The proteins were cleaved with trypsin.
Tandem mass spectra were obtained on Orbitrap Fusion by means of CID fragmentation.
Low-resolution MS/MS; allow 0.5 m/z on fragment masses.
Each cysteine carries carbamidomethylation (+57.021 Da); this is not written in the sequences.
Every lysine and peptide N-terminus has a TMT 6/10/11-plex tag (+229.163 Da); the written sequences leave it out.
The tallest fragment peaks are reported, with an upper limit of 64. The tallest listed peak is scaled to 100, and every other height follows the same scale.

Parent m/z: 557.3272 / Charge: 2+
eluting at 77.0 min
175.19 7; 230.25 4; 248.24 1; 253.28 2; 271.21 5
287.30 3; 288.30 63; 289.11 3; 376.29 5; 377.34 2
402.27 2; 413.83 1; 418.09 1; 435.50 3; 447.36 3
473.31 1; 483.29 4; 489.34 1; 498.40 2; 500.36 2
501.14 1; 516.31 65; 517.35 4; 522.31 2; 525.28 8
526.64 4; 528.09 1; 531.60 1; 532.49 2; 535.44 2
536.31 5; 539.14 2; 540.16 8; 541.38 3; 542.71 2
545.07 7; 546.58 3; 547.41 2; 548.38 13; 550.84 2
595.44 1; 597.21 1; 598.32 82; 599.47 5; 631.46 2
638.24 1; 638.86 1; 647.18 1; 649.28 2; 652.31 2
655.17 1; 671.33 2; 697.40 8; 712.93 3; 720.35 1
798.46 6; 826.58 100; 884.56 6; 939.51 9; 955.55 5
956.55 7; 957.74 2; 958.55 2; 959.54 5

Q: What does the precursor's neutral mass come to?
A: That works out to 1112.640 Da: (m/z − 1.00728) × 2.

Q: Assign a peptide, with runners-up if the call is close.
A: {"GPVDVEIR": "99%"}

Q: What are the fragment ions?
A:
| m/z | ion |
|---|---|
| 175.19 | y1 |
| 271.21 | y2-NH3 |
| 287.30 | b1 |
| 288.30 | y2 |
| 483.29 | b3 |
| 516.31 | y4 |
| 517.35 | y4 M+1 |
| 548.38 | parent-H2O^2+ |
| 598.32 | b4 |
| 599.47 | b4 M+1 |
| 697.40 | b5 |
| 798.46 | a6 |
| 826.58 | b6 |
| 939.51 | b7 |

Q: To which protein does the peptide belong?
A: Emp24/gp25L/p24 family protein (PAPYR_7325, A0ABQ8UFQ6), residues 132 to 139.

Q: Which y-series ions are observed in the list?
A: y1, y2 and y4.